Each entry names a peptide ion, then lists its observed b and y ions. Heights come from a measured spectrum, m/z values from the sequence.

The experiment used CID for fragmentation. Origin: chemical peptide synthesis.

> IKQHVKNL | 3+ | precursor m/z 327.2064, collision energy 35
132.102 3 y1+
237.158 1 y4++
242.186 3 b2+
246.145 2 y2+
254.156 6 b4++
303.690 4 b5++
367.737 8 b6++
369.716 6 y6++
370.245 2 b3+
374.240 7 y3+
424.759 23 b7++
433.764 100 y7++
473.308 6 y4+
507.304 2 b4+

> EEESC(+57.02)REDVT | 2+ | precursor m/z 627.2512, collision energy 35
219.134 2 y2+
259.092 3 b2+
388.135 1 b3+
475.167 1 b4+
498.209 3 y8++
518.188 10 b8++
562.730 2 y9++
567.722 100 b9++
619.305 10 y5+
779.335 5 y6+
791.299 1 b6+
866.367 9 y7+
920.341 3 b7+
995.410 7 y8+
1035.368 8 b8+
1134.437 3 b9+

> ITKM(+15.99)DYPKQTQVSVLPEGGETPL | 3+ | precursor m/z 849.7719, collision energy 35
330.202 4 y3+
605.296 4 b5+
675.840 8 b11++
725.374 12 b12++
768.360 23 b6+
799.383 46 y8+
818.424 81 b14++
874.966 100 b15++
890.478 8 y17++
912.467 31 y9+
972.010 8 y18++
988.014 12 b17++
1045.035 4 b19++
1098.568 8 y11+
1109.557 35 b20++

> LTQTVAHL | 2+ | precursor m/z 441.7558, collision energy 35
215.139 44 b2+
269.161 13 y2+
334.690 54 y6++
340.198 37 y3+
343.198 11 b3+
376.208 22 b7++
385.214 27 y7++
540.314 55 y5+
543.314 14 b5+
614.351 2 b6+
668.373 100 y6+
751.410 5 b7+
769.420 12 y7+

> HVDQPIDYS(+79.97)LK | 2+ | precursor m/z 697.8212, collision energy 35
237.135 51 b2+
260.197 10 y2+
345.682 2 b6++
352.162 24 b3+
353.146 6 y5++
409.688 6 y6++
427.195 12 y3+
480.220 49 b4+
484.727 5 b8++
568.226 10 b9++
577.273 6 b5+
579.758 8 y9++
590.259 35 y4+
624.768 10 b10++
690.357 19 b6+
705.286 3 y5+
805.384 100 b7+
818.370 5 y6+
915.422 51 y7+
968.447 8 b8+
1043.481 6 y8+
1135.446 3 b9+
1158.508 65 y9+
1248.530 3 b10+
1257.576 10 y10+

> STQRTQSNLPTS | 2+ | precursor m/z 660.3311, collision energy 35
304.150 42 y3+
417.234 10 y4+
473.247 3 b4+
508.760 6 b9++
531.277 3 y5+
557.286 7 b10++
566.291 6 y10++
574.294 4 b5+
607.810 31 b11++
616.815 3 y11++
618.309 7 y6+
702.353 9 b6+
746.368 2 y7+
789.385 3 b7+
847.416 4 y8+
903.428 17 b8+
1003.517 1 y9+
1016.512 100 b9+

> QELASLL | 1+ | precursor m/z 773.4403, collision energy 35
258.108 3 b2+
332.218 3 y3+
371.193 17 b3+
403.255 3 y4+
442.230 19 b4+
516.339 16 y5+
529.262 23 b5+
642.346 100 b6+
645.382 1 y6+

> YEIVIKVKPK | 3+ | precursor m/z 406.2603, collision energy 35
147.113 5 y1+
236.168 2 y4++
244.166 4 y2+
293.113 40 b2+
300.216 4 y5++
356.758 8 y6++
372.261 3 y3+
373.726 2 b6++
462.834 100 y8++
471.329 12 y4+
487.308 4 b8++
505.266 5 b4+
527.355 54 y9++
535.834 4 b9++
599.424 7 y5+
618.350 2 b5+
712.508 5 y6+
811.576 1 y7+

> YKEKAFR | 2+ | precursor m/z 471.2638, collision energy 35
175.119 10 y1+
275.155 5 b4++
292.166 22 b2+
322.187 6 y2+
325.685 2 y5++
384.208 2 b6++
389.732 30 y6++
393.224 23 y3+
421.208 22 b3+
521.319 33 y4+
549.303 5 b4+
620.340 2 b5+
650.362 100 y5+
767.409 7 b6+
778.457 2 y6+

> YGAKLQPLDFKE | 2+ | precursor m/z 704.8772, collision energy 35
221.092 2 b2+
276.155 25 y2+
292.129 2 b3+
420.224 10 b4+
423.224 43 y3+
436.255 1 b8++
493.769 4 b9++
533.308 21 b5+
538.251 13 y4+
559.316 10 y9++
567.303 4 b10++
594.835 9 y10++
623.346 8 y11++
631.351 17 b11++
651.335 5 y5+
661.367 80 b6+
748.388 82 y6+
758.420 3 b7+
871.504 21 b8+
876.446 7 y7+
986.531 100 b9+
989.530 25 y8+
1117.625 4 y9+
1133.599 46 b10+
1261.694 3 b11+

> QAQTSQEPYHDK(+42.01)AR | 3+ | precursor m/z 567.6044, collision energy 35
200.103 3 b2+
328.162 3 b3+
334.677 12 y5++
416.262 9 y3+
464.735 73 y7++
529.257 14 y8++
531.289 10 y4+
585.762 9 b10++
593.286 43 y9++
636.802 83 y10++
668.347 9 y5+
687.326 100 y11++
751.355 55 y12++
786.874 4 y13++
831.411 2 y6+
928.464 10 y7+